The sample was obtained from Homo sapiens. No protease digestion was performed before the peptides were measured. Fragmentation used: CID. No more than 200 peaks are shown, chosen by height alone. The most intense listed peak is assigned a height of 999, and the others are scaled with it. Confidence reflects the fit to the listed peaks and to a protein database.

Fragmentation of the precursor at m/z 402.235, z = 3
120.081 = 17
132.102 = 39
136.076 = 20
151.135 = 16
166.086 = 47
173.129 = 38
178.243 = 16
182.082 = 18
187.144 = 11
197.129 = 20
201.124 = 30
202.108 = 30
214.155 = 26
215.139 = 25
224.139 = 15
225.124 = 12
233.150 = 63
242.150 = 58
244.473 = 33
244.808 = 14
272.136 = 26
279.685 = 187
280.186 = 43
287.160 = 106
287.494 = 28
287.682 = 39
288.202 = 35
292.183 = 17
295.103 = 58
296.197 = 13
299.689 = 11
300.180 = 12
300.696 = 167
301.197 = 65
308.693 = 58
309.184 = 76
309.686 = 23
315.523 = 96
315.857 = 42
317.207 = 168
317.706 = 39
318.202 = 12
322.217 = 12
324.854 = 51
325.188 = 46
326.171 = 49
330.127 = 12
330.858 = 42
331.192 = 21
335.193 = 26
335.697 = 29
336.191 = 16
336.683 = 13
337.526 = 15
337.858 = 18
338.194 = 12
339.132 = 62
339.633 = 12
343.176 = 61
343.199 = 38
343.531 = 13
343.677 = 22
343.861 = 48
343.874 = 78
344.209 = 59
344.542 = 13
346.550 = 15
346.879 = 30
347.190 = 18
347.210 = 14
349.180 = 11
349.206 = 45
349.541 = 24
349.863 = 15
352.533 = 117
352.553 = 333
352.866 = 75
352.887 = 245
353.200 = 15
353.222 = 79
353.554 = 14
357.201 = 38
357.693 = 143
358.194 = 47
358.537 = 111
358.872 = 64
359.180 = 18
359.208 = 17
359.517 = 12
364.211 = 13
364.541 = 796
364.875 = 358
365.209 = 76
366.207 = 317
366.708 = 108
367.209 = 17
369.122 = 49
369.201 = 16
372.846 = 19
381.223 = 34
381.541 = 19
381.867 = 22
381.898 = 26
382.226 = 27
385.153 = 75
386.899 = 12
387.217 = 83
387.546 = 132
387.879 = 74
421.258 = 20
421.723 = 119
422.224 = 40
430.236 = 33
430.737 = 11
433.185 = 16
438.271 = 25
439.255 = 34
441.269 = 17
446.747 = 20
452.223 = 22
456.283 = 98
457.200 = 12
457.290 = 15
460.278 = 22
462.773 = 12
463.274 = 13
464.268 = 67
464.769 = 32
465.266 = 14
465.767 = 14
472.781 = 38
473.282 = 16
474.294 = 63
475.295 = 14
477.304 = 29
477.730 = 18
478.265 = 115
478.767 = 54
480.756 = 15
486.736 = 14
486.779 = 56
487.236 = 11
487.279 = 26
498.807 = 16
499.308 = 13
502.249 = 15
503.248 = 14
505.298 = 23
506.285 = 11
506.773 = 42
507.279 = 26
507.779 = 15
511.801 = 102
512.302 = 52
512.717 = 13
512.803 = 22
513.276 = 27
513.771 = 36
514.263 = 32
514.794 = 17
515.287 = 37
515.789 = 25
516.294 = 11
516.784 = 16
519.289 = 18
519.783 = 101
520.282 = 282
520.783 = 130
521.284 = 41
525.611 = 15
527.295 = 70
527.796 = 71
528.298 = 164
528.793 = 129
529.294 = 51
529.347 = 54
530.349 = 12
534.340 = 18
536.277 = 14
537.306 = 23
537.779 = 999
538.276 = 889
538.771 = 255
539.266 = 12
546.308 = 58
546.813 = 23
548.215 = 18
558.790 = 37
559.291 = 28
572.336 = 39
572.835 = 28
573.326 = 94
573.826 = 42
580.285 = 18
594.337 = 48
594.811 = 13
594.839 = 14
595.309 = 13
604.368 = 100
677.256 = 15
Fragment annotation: y1 +L at 132.102, y2 +T at 233.150, y4 +QL at 474.294, y7^2+ +FRD at 446.747, b3 +RRF at 460.278, b4^2+ +R at 308.693, b5^2+ +D at 366.207, b6^2+ +Q at 430.236, b7^2+ +L at 486.779, b8^2+ +T at 537.306, y2-H2O at 215.139, y4-H2O at 456.283, y6-H2O^2+ at 364.211, b4-H2O^2+ at 299.689, b4-NH3^2+ at 300.180, b5-H2O^2+ at 357.201, b5-NH3^2+ at 357.693, b6-NH3^2+ at 421.723, b7-NH3^2+ at 478.265, b8-H2O^2+ at 528.298, b8-NH3^2+ at 528.793, imm. F at 120.081, b5-NH3^2+ M+1 at 358.194, b5^2+ M+1 at 366.708, b5^2+ M+2 at 367.209, b6-NH3^2+ M+1 at 422.224, b6^2+ M+1 at 430.737, y4-H2O M+1 at 457.290, y4 M+1 at 475.295, b7-NH3^2+ M+1 at 478.767, b7^2+ M+1 at 487.279, b8-NH3^2+ M+1 at 529.294
Likeliest peptide: RRFRDQLTL (very high, 99%)
PTMs: none
Molecular formula: C52H89N19O14
Intensity explained: 16%
Bond coverage: 7 of 8
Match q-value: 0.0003
From protein: Zinc finger protein 467 (ZNF467, Q7Z7K2)
Species: Homo sapiens
Neutral mass: 1203.683 Da
Order not fixed by the main ion series: none